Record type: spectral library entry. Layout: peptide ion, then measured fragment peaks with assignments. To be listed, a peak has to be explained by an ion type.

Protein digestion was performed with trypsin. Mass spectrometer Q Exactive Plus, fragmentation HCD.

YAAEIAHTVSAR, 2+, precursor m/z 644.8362
110.071	44	imm(H)
112.087	14	imm(R-NH3)
136.076	71	imm(Y)
158.092	23	y1-NH3
175.119	67	y1
201.086	17	int. AE
207.113	53	a2
235.107	57	b2
272.122	15	int. AAE
306.143	33	b3
333.186	13	y3
435.185	24	b4
533.306	36	y5
670.362	53	y6
741.398	100	y7
854.484	40	y8
1054.561	30	y10
Est. probability: 0.99